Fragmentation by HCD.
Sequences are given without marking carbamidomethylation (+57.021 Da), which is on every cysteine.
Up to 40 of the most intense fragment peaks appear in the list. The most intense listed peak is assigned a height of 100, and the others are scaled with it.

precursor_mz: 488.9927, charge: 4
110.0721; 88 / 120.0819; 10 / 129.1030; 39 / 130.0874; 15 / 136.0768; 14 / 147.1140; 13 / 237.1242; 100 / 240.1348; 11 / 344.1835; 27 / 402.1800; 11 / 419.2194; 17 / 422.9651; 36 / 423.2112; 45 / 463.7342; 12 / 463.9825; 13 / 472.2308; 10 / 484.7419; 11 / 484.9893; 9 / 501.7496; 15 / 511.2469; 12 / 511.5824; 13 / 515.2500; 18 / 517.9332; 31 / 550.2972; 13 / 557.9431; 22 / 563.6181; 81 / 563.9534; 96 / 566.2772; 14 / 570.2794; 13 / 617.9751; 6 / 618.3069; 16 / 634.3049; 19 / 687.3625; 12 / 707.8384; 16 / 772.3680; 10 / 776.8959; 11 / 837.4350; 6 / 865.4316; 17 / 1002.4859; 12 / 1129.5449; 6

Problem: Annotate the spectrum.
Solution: immonium H (110.0721), immonium F (120.0819), y1-18 (129.1030), y1-17 (130.0874), immonium Y (136.0768), y1 (147.1140), a2 (237.1242), y5^2 (344.1835), b3 (402.1800), y14^4 (422.9651), y15^4 (463.7342), y15^4 13C (463.9825), precursor-17^4 (484.7419), precursor-17^4 13C (484.9893), b13^3 (511.2469), b13^3 13C (511.5824), y13^3 (517.9332), y4 (550.2972), y14^3 (563.6181), y14^3 13C (563.9534), y15^3 (617.9751), y5 (687.3625), b6 (772.3680), b10 (1129.5449)

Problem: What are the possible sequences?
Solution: TYHVDRSGNVHHQFQK (confidence 99%)